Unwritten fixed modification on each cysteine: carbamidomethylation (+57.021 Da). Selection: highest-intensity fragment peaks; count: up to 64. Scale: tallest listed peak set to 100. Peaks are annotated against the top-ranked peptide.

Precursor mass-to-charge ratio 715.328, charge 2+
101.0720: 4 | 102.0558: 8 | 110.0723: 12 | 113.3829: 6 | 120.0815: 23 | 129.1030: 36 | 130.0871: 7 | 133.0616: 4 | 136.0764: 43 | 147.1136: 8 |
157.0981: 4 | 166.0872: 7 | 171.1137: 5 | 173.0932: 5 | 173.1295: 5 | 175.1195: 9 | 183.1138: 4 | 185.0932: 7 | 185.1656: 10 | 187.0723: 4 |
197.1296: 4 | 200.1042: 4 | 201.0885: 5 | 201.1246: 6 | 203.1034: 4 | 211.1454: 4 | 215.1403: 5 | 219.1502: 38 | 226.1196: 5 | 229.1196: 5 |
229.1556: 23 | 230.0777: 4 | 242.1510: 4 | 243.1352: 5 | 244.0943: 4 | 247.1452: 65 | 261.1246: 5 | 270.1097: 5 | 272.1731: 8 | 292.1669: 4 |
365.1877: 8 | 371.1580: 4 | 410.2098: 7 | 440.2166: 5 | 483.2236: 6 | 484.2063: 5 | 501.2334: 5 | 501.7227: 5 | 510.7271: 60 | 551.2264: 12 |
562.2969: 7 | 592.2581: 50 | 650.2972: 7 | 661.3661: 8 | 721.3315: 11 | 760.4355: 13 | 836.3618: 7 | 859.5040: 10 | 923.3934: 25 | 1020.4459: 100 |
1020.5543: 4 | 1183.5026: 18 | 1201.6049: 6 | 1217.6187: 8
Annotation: 175.1195 [y1 +R], 551.2264 [y4 +SCE], 650.2972 [y5 +V], 721.3315 [y6 +A], 836.3618 [y7 +D], 923.3934 [y8 +S], 1020.4459 [y9 +P], 510.7271 [y9(2+)], 1183.5026 [y10 +Y], 592.2581 [y10(2+)], 247.1452 [b2 +VF], 410.2098 [b3 +Y], 501.7227 [y9-H2O(2+)], 219.1502 [a2], 157.0981 [PS-CO internal], 171.1137 [AV internal], 185.0932 [PS internal], 187.0723 [DA internal], 261.1246 [YP internal], 371.1580 [PSDA internal], 102.0558 [imm(E)], 120.0815 [imm(F)], 136.0764 [imm(Y)]
Sequences that fit:
1. VFYPSDAVSCER: 0.99
Modified residues: only the fixed ones; Calculated mass: 1428.6344 Da; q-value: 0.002; Observed mass: 1428.641 Da

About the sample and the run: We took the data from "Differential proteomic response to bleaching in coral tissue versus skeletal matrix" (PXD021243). Inner skeleton pieces sonicated in urea/bicarbonate, reduced with TCEP, alkylated with iodoacetamide, trypsin digested, desalted on spin columns; label-free nanoLC-MS/MS on a fused silica capillary column with Q Exactive Plus. Sample conditions: organism: Montipora capitata; material: skeletal matrix; treatment: non-bleached. Proteins were subjected to digestion with trypsin. Fragmentation method: HCD.